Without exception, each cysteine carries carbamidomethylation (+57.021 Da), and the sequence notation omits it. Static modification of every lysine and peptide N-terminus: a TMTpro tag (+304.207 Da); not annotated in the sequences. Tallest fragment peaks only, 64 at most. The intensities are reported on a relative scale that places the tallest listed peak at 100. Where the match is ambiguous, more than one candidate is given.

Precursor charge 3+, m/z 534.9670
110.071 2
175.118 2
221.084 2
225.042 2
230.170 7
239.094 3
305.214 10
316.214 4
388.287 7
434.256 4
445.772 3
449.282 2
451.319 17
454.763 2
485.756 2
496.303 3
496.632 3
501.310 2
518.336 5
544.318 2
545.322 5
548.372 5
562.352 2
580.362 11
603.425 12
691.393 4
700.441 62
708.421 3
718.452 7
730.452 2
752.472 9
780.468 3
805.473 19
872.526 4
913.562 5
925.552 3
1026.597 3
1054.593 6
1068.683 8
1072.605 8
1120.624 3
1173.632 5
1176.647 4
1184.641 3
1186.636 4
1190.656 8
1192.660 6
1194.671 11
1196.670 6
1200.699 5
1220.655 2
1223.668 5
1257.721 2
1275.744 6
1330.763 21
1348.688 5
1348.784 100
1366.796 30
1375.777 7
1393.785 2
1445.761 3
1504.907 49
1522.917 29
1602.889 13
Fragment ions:
  451.32 y1
  580.36 y2
  708.42 y3
  805.47 y4
  518.34 b2
  316.21 b3^2
  562.35 y2-H2O
  691.39 y3-NH3
  501.31 b2-NH3
  700.44 b4-H3PO4
  925.55 b6-H3PO4
  1054.59 b7-H3PO4
  603.43 a3
  1602.89 precursor
  305.21 tag ion
Proposed sequence: RGLS[+79.9663]PQEK
Confidence in the match: 99%
Close rivals: none found
Modifications: phosphorylation on S4
Chemical formula: C54[13C]14H118N15[15N]4O22P
Error: +0.3 ppm
Matched intensity: 29%
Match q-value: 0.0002
Source protein: Tensin-3 (Tns3, Q5SSZ5)
Protein positions: 415-422
Taxon: Mus musculus
Neutral mass: 1601.879 Da
Order taken from the database: R1-G2

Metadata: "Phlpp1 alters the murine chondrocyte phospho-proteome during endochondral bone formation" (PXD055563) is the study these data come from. The origin of the sample is Mus musculus. Recorded for this sample: material: chondrocytes; extract: phosphopeptide enriched (Fe-NTA); fraction: 11. Proteolysis: trypsin. For these measurements the instrument was Orbitrap Fusion Lumos.